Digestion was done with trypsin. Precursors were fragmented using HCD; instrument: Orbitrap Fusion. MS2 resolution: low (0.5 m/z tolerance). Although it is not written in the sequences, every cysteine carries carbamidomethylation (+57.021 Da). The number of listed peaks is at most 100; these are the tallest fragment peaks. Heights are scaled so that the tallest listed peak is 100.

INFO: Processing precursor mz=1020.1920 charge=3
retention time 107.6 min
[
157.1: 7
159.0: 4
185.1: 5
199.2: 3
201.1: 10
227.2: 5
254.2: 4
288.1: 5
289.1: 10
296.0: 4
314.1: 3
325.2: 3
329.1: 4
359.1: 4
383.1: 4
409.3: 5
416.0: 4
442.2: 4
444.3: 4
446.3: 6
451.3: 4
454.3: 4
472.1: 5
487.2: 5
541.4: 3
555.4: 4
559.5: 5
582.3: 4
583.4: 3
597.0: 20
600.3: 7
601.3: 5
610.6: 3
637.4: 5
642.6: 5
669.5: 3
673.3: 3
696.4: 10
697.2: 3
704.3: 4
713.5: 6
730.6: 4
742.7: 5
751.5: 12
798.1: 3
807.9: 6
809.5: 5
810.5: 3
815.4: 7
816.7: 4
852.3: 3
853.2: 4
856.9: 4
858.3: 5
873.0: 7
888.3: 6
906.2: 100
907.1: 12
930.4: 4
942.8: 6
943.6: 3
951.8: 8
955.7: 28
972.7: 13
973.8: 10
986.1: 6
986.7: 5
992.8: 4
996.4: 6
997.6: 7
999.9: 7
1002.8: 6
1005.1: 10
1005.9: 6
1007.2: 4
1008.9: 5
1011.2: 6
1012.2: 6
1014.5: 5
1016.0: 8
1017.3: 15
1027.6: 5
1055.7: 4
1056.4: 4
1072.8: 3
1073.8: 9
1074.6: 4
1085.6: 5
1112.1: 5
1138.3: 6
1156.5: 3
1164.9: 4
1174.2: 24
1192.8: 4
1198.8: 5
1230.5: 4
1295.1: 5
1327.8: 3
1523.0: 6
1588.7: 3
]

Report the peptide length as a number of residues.
It contains 27 residues.

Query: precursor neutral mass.
3057.554 Da = 3 × (m/z − 1.00728).

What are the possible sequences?
#1 ALSAEQLAELMQADEMELIYLHLASLR (0.99)

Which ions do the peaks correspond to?
y2 (288.1) | y4 (446.3) | y5 (559.5) | y6 (696.4) | y7 (809.5) | y8 (972.7) | y9 (1085.6) | y10 (1198.8) | y11 (1327.8) | y16(2+) (951.8) | y17(2+) (1017.3) | y18(2+) (1073.8) | y19(2+) (1138.3) | y23(3+) (906.2) | b2 (185.1) | b5 (472.1) | b6 (600.3) | y5-H2O (541.4) | y8-NH3 (955.7) | b3-H2O (254.2) | b4-H2O (325.2) | b5-H2O (454.3) | b6-H2O (582.3) | y8+i (973.8)